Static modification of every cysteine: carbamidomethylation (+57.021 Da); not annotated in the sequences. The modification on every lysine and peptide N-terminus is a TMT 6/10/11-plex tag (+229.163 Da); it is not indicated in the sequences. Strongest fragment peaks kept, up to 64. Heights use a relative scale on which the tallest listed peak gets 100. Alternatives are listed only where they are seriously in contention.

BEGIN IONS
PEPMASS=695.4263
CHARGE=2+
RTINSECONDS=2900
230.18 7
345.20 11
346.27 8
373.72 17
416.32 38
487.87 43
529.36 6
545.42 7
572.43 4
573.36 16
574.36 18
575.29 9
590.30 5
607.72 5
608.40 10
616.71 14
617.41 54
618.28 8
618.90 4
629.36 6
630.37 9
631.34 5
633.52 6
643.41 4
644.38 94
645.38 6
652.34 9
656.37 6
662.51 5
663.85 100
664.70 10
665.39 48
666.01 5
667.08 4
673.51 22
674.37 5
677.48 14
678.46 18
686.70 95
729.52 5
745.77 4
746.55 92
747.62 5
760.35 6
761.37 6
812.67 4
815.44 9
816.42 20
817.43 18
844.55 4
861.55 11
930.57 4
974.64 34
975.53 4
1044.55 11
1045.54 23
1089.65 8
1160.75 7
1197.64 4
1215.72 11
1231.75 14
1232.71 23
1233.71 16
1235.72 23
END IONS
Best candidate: ADIDLTKR - favoured or ADLDITKR - outside chance
Leucine and isoleucine cannot be told apart here.
Measured neutral mass: 1388.838 Da
Peak identities (first sequence): 633.52: y3, 746.55: y4, 373.72: y4++, 861.55: y5, 974.64: y6, 487.87: y6++, 1089.65: y7, 545.42: y7++, 416.32: b2, 529.36: b3, 644.38: b4, 1215.72: b7, 608.40: b7++, 844.55: y5-NH3, 686.70: parent-H2O++, 645.38: b4 isotope, 747.62: y4 isotope, 975.53: y6 isotope

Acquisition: Species sampled: Homo sapiens. The sample: fraction: 5. enzyme=trypsin. Instrument used: Orbitrap Fusion Lumos. Fragmentation used: CID. Low-resolution MS/MS; allow 0.5 m/z on fragment masses.